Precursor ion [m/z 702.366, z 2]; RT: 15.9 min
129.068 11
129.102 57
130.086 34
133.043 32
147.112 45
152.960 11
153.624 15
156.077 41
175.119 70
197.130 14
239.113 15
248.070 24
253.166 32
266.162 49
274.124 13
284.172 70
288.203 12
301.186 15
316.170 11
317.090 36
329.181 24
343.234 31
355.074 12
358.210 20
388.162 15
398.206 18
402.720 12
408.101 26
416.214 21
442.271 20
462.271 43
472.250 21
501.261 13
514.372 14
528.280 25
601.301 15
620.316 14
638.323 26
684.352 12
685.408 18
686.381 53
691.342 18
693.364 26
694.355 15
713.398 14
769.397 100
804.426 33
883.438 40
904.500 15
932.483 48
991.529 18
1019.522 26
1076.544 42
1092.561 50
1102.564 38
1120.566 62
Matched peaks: 284.17 -> y2; 1120.57 -> b9; 129.10 -> y1-H2O; 266.16 -> y2-H2O; 932.48 -> b7; 147.11 -> y1; 1102.56 -> b9-H2O; 130.09 -> y1-NH3; 804.43 -> b6; 253.17 -> b2-NH3; 693.36 -> parent-H2O^2; 1019.52 -> b8; 528.28 -> b4; 329.18 -> int. LQS; 472.25 -> y4; 991.53 -> a8; 691.34 -> b5; 620.32 -> b10-H2O^2; 713.40 -> y6; 501.26 -> b8-H2O^2; 402.72 -> b6^2
Sequence: IREEYLQSTHK
How sure: confident, 99%
PTMs: none
Chemical formula: C61H98N18O20
Monoisotopic mass: 1402.7205 Da
Intensity explained: 42%
Bond coverage: 7 of 10
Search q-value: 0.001
Residues whose order the peaks leave open: I1-E4

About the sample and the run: Cleaved with trypsin. Precursors were fragmented using HCD; instrument: Q Exactive.